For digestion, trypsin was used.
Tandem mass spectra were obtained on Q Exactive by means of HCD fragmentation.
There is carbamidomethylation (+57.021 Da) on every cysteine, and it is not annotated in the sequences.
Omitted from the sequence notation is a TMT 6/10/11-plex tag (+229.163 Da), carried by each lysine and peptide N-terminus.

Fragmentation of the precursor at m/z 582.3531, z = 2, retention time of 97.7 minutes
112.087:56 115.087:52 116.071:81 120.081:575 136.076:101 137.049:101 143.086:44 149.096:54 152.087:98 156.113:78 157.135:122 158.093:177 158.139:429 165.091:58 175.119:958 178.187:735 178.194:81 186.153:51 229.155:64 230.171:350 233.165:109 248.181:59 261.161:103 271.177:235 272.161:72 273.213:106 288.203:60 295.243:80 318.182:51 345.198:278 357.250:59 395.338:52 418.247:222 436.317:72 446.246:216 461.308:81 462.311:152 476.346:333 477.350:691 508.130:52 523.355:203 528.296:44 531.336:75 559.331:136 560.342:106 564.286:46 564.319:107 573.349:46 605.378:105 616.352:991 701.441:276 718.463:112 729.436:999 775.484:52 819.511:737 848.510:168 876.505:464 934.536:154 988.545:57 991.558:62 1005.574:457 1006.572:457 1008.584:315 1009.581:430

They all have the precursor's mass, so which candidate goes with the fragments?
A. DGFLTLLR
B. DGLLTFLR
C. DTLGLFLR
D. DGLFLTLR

Result: C, DTLGLFLR.

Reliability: very high
Assignments:
| m/z | ion |
|---|---|
| 729.436 | b5 |
| 616.352 | b4 |
| 175.119 | y1 |
| 819.511 | y7 |
| 120.081 | immonium F |
| 876.505 | b6 |
| 230.171 | tag ion |
| 345.198 | b1 |
| 701.441 | y6-NH3 |
| 271.177 | y2-NH3 |
| 418.247 | a2 |
| 446.246 | b2 |
| 158.093 | y1-NH3 |
| 848.510 | a6 |
| 559.331 | b3 |
| 718.463 | y6 |
| 233.165 | internal LF-CO |
| 605.378 | y5 |
| 261.161 | internal LF |
| 531.336 | a3 |
| 272.161 | internal TLG |
| 288.203 | y2 |
| 112.087 | immonium R-NH3 |
| 318.182 | internal GLF |
| 573.349 | precursor-H2O^2+ |